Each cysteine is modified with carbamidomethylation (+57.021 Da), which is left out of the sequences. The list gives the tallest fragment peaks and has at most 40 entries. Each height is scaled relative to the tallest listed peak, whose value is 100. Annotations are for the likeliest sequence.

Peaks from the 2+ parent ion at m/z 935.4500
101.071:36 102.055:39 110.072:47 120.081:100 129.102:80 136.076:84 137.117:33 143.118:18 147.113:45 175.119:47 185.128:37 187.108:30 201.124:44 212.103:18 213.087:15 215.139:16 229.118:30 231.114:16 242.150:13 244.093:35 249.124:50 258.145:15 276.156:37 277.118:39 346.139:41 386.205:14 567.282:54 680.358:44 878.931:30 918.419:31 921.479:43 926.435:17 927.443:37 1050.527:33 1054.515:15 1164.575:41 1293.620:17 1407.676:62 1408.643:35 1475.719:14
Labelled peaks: immonium Q 101.071; a_1 102.055; immonium F 120.081; y_1-18 129.102; immonium Y 136.076; y_1 147.113; int SV 187.108; int QL 242.150; int NE 244.093; a_2 249.124; y_2-18 258.145; y_2 276.156; b_2 277.118; b_3-18 346.139; y_3-18 386.205; y_4 567.282; y_5 680.358; precursor-18^2 926.435; y_9 1164.575; y_10 1293.620; y_11 1407.676
Candidate: EFSVNEN(deam)QLQLYQEK [0.45] / EFSVNENQ(deam)LQLYQEK [0.25] / EFSVNENQLQ(deam)LYQEK [0.25]
Protein's organism: Homo sapiens
Measured neutral mass: 1868.885 Da

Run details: The sample was prepared from Homo sapiens. Recorded for this sample: material: formalin-fixed paraffin-embedded tumor tissue; clinical group: diffuse large B-cell lymphoma; mixed: patient tumor and super-SILAC cell line standard; extract: tryptic peptides, strong anion exchange fractionation. Peptides were generated by digestion with trypsin. Spectra were acquired by HCD fragmentation.